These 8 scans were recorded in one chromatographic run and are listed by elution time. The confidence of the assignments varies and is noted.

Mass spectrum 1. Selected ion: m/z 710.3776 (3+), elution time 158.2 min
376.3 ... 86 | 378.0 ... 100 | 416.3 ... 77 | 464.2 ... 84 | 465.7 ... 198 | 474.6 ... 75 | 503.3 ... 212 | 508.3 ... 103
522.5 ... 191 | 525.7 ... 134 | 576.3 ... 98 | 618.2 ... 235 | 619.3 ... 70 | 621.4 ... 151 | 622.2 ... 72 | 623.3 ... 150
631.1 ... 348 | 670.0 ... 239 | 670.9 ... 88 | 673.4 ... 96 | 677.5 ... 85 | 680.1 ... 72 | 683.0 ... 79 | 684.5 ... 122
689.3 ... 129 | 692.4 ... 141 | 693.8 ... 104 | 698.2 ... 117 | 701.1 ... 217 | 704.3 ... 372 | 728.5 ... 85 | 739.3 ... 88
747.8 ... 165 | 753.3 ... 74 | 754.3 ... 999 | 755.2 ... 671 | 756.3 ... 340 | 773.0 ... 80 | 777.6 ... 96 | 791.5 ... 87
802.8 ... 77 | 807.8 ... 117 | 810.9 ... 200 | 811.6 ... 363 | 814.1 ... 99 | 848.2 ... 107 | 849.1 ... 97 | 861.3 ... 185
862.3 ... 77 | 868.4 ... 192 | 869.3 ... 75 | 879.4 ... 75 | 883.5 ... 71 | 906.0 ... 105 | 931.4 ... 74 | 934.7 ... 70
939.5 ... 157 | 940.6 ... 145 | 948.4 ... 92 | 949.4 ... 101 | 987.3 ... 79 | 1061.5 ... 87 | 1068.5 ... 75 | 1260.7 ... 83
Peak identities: y5 503.3, y6 +D 618.2, y8 +LH 868.4, y9 +A 939.5, y15++ 807.8, b1 +[+229.1629]-W 416.3, b5 861.3, b6 +S 948.4, b7 +L 1061.5, b9 +QA 1260.7, b9++ 631.1, b14++ 906.0, b6-NH3 931.4, prec-H2O+++ 704.3, y6 isotope 619.3, b5 isotope 862.3, y8 isotope 869.3
Call: [+229.1629]-WVSC[+57.0215]VSLQALHDALSGR picked at isotope +1 (likely, 75%); [+229.1629]-WVSC[+57.0215]VSLQ[+0.9840]ALHDALSGR (long shot, 25%)
Neutral mass: 2128.111 Da (M+1 peak)

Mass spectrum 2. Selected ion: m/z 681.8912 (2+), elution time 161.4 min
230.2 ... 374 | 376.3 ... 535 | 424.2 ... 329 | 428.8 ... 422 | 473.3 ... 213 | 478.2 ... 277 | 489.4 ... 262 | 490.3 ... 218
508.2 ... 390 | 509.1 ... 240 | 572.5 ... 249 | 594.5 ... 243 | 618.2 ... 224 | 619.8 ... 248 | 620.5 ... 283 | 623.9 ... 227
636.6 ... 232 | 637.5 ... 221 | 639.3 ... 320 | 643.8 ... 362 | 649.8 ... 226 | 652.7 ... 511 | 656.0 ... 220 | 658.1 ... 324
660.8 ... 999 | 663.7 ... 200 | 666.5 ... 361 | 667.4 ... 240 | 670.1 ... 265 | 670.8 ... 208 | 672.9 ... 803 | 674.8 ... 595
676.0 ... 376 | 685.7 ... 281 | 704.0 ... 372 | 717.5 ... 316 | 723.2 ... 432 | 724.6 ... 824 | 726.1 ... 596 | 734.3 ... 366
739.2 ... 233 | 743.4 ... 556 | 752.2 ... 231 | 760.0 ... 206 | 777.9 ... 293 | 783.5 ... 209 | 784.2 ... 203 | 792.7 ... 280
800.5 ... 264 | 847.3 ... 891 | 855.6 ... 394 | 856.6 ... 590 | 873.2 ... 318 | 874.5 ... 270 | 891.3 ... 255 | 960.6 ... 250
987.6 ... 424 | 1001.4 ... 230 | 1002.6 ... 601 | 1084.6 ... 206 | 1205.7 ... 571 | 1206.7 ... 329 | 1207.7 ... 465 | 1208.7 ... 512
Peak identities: y1 +K[+229.1629] 376.3, y2 +L 489.4, y4 +SF 723.2, y6 +FM 1001.4, b2 +[+229.1629]-MF 508.2, b3 +M 639.3, b4 +S 726.1, b5 +F 873.2, y3-H2O 618.2
Call: [+229.1629]-MFMSFLK[+229.1629] picked at isotope +1 (near certain, 98%)
Calculated monoisotopic mass: 1360.7653 Da | Neutral mass: 1361.768 Da (M+1 peak) | Order not shown by the fragments: none

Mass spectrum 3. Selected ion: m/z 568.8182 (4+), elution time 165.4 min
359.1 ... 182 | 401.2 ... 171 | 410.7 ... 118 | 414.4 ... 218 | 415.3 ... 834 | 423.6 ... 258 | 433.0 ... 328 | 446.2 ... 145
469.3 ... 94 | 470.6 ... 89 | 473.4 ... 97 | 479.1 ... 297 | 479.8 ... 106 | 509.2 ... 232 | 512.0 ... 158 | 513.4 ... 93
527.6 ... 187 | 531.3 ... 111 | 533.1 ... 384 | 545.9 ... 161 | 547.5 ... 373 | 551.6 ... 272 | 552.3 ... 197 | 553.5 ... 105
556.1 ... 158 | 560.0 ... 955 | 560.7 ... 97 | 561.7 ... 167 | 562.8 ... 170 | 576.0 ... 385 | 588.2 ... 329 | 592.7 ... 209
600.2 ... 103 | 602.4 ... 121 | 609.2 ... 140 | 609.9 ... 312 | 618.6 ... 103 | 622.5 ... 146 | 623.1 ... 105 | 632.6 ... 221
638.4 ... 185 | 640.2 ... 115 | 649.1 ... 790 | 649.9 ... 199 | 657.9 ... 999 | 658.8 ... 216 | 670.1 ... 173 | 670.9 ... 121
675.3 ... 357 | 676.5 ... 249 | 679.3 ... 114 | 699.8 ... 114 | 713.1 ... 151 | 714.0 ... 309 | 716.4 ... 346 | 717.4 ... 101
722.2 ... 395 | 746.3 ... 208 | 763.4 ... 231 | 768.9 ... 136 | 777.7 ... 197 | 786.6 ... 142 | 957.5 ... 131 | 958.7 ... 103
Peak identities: y3 +IAR 359.1, y4 +S 446.2, y5 +T 547.5, y7 +GA 675.3, y8 +A 746.3, y13++ 657.9, y14++ +Q 722.2, b3 +[+229.1629]-VAM 531.3, b4 +A 602.4, b5 +N 716.4, b7 +IQ 957.5, b11++ 714.0, b12++ +V 763.4, b5 isotope 717.4
Call: [+229.1629]-VAMANIQPQMLVAGATSIAR picked at isotope +1 (near certain, 99%)
Calculated monoisotopic mass: 2270.2442 Da | Neutral mass: 2271.244 Da (M+1 peak) | Order not shown by the fragments: V1-M3, P8-L11, G14-A15, I18-R20

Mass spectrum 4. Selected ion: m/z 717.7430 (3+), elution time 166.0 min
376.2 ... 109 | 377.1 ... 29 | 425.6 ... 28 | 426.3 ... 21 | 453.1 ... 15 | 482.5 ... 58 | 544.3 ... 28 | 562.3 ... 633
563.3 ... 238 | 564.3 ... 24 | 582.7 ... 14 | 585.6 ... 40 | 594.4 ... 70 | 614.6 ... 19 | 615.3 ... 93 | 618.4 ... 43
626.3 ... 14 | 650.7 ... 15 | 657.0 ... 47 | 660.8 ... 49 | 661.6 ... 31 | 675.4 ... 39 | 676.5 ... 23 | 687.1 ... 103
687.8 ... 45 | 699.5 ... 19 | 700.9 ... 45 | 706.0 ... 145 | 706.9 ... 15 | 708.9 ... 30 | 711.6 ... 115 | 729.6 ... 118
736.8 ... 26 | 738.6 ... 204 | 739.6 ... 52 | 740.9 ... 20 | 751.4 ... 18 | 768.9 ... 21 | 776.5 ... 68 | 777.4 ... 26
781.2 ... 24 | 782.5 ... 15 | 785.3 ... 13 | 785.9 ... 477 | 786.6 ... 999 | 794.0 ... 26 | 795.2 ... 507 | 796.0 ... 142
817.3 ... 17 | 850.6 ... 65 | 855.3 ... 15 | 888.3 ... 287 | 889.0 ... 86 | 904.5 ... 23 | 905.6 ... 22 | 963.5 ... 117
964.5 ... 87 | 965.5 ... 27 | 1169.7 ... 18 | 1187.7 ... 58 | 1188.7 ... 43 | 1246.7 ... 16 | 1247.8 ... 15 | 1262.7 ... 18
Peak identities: y1 +K[+229.1629] 376.2, y2 +W 562.3, y3 +I 675.4, y4 +T 776.5, y5 +Q 904.5, y8 +PSV 1187.7, y8++ 594.4, b4 751.4, b5 +V 850.6, b6 +L 963.5, b9 +PSV 1246.7, b10++ +Q 687.8, b11++ +T 738.6, b12++ +I 795.2, b13++ +W 888.3, y2-H2O 544.3, b11-H2O++ 729.6, b12-H2O++ 785.9, b9-H2O++ or b9-NH3++ 615.3, prec-H2O+++ 711.6, y1 isotope 377.1, y2 isotope 563.3, y4 isotope 777.4, b6 isotope 964.5, y8 isotope 1188.7, b9 isotope 1247.8
Call: [+229.1629]-TC[+57.0215]LM[+15.9949]VLPSVQTIWK[+229.1629] picked at isotope +1 (near certain, 99%)
Calculated monoisotopic mass: 2149.2045 Da | Neutral mass: 2150.207 Da (M+1 peak) | Order not shown by the fragments: T1-M4, P7-V9

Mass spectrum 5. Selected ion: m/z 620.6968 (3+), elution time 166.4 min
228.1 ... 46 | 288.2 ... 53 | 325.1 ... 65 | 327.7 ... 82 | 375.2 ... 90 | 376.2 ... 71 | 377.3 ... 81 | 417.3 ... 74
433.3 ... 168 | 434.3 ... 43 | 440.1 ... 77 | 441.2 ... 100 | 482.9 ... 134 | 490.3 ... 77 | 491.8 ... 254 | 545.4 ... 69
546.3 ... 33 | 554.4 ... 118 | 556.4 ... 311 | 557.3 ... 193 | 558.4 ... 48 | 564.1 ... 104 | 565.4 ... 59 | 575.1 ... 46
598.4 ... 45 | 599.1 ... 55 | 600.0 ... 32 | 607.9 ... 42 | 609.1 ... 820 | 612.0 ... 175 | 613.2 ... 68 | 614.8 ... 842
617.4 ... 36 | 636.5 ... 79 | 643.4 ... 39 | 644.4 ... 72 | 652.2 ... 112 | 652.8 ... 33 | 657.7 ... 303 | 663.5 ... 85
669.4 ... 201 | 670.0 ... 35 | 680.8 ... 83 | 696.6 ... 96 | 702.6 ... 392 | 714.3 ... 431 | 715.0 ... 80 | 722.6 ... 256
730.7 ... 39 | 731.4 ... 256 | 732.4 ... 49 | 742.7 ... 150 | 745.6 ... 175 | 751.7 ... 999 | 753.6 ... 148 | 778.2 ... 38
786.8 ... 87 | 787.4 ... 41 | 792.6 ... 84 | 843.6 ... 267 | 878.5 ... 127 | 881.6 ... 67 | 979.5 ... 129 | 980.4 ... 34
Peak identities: y2 +IR 288.2, y3 +Q[+0.9840] 417.3, y5 +NL 644.4, y6 +S 731.4, y7 +F 878.5, y8 +T 979.5, y8++ 490.3, y9++ +Q 554.4, b4++ 327.7, b5 +V 753.6, b6 +Q 881.6, b7++ +T 491.8, b8++ +F 565.4, b9++ +S 609.1, b11++ +NL 722.6, b13++ +Q[+0.9840]I 843.6, b4-H2O 636.5, b7-H2O++ 482.9, b8-H2O++ 556.4, prec-H2O+++ 614.8, y6 isotope 732.4, y8 isotope 980.4
Call: [+229.1629]-ITIPVQTFSNLQ[+0.9840]IR (very likely, 95%)
Calculated monoisotopic mass: 1859.0719 Da | Mass error: -1.8 ppm | Neutral mass: 1859.069 Da | Order not shown by the fragments: I1-P4, N10-L11

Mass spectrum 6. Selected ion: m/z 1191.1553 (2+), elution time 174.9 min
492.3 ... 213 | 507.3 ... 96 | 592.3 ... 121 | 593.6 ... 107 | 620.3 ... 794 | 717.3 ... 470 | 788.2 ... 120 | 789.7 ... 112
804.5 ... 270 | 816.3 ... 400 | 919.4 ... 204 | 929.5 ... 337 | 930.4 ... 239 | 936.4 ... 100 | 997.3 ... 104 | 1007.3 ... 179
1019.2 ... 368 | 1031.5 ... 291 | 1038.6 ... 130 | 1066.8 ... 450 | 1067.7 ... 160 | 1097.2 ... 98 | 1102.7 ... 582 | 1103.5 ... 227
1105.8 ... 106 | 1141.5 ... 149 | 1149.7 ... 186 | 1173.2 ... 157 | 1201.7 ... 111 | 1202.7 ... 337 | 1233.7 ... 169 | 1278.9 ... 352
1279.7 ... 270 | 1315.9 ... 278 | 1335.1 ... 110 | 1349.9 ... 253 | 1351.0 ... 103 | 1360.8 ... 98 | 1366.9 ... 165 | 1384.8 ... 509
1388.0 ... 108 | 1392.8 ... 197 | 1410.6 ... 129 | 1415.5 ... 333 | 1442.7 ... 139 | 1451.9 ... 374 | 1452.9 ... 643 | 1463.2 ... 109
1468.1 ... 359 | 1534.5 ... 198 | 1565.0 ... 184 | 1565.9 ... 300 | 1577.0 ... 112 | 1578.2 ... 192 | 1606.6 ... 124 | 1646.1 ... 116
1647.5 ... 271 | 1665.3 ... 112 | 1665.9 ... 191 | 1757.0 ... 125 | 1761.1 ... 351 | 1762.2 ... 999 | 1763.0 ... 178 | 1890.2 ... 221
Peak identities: y5 507.3, y8 +SPL 804.5, y10 +LN 1031.5, y11 +A 1102.7, y12 +V 1201.7, y14 +HL 1451.9, y15 +L 1565.0, y17 +PV 1761.1, b2 +[+229.1629]-DF 492.3, b5 +QPV 816.3, b6 +L 929.5, b7 +H 1066.8, b9 +LV 1278.9, b10 +A 1349.9, b11 +L 1463.2, b12 +N 1577.0, a3 592.3, a7 1038.6, y6 or b3 620.3, y7 or b4 717.3, b13-H2O or y16-H2O 1646.1, b6 isotope 930.4, b7 isotope 1067.7, y11 isotope 1103.5, b9 isotope 1279.7, b10 isotope 1351.0
Call: [+229.1629]-DFQPVLHLVALNSPLSGGMR picked at isotope +1 (toss-up, 45%); [+229.1629]-DFQPVLHLVALN[+0.9840]SPLSGGMR (long shot, 35%)
Neutral mass: 2380.296 Da (M+1 peak)

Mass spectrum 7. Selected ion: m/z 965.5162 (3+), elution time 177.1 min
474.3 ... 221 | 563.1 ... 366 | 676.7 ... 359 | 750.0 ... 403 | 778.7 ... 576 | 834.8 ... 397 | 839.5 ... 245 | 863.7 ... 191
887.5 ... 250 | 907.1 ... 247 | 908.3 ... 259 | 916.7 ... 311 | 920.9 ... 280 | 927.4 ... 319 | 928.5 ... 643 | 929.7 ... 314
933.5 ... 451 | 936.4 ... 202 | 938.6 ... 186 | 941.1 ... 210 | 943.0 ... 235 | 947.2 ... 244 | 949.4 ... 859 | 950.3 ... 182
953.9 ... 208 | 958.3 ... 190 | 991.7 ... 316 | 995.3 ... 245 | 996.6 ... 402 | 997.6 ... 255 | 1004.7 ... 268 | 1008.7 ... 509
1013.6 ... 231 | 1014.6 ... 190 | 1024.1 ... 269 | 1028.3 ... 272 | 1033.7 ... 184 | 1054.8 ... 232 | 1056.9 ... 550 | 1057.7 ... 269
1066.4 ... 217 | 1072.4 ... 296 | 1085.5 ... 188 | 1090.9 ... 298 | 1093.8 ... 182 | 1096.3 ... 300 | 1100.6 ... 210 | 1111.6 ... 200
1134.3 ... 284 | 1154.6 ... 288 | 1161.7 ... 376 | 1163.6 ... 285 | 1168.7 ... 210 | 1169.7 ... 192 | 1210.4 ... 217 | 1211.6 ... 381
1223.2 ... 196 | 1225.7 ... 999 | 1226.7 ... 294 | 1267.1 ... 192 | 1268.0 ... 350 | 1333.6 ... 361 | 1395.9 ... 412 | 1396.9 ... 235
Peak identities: y3 +LWR 474.3, y8 996.6, y9 +D 1111.6, y10 +G 1168.7, y11 +G 1225.7, y13 +GI 1395.9, y22++ 1211.6, b6 916.7, b8++ +HA 563.1, b10++ +LN 676.7, b11++ +F 750.0, b12++ +G 778.7, b14++ +IG 863.7, b16++ +GD 949.4, y8 isotope 997.6, y10 isotope 1169.7, y11 isotope 1226.7, y13 isotope 1396.9
Call: [+229.1629]-ELFSPLHALNFGIGGDGTQHVLWR picked at isotope +1 (near certain, 99%)
Calculated monoisotopic mass: 2892.5238 Da | Neutral mass: 2893.527 Da (M+1 peak) | Order not shown by the fragments: E1-L2, F3-L6, H7-A8, L9-N10, G17-V21, L22-R24

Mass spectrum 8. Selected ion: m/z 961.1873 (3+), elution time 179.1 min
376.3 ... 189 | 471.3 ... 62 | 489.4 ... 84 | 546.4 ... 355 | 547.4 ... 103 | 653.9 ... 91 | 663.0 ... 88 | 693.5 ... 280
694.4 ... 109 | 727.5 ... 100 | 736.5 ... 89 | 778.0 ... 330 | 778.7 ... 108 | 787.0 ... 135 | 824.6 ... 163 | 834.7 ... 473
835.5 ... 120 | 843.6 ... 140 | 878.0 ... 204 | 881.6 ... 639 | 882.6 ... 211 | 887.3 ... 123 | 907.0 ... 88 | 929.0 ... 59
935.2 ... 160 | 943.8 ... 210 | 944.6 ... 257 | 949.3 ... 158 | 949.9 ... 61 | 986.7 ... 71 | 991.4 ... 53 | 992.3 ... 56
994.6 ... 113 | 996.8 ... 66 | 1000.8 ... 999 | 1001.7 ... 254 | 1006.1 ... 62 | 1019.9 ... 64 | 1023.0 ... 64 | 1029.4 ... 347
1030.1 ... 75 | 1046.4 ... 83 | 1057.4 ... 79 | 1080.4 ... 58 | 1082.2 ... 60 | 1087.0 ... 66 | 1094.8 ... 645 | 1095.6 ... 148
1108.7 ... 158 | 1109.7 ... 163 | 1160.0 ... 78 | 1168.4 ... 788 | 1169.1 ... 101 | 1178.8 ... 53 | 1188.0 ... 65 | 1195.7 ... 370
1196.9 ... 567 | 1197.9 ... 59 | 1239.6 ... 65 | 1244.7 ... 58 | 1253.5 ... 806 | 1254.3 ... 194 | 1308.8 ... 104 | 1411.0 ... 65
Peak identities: y1 +K[+229.1629] 376.3, y2 +I 489.4, y3 +G 546.4, y4 +F 693.5, y5 +M 824.6, y6 +G 881.6, y7 +L 994.6, y8 +N 1108.7, y9 +S 1195.7, y10 +I 1308.8, b7 1109.7, b10++ +GGT 663.0, b11++ +F 736.5, b12++ +T 787.0, b13++ +I 843.6, b14++ +S 887.3, b16++ +NL 1000.8, b17++ +G 1029.4, b18++ +M 1094.8, b19++ +F 1168.4, b20++ +G 1196.9, b21++ +I 1253.5, y9-NH3 1178.8, b11-H2O++ 727.5, b12-H2O++ 778.0, b15-H2O++ 935.2, b5 or b13-H2O++ 834.7, y3 isotope 547.4, y4 isotope 694.4, y6 isotope 882.6
Call: [+229.1629]-LQPHEFQGGTFTISNLGMFGIK[+229.1629] picked at isotope +1 (likely, 80%); [+229.1629]-LQPHEFQ[+0.9840]GGTFTISNLGMFGIK[+229.1629] (long shot, 5%)
Neutral mass: 2880.540 Da (M+1 peak)

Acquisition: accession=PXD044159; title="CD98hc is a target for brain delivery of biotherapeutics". The material is from Homo sapiens. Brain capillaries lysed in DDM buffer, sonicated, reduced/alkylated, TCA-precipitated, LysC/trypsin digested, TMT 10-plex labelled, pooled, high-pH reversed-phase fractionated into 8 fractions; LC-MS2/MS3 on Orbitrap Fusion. Digested with trypsin. The measurements used Orbitrap Fusion as the mass spectrometer and CID for fragmentation. The fragment scans are low resolution (about ±0.5 m/z).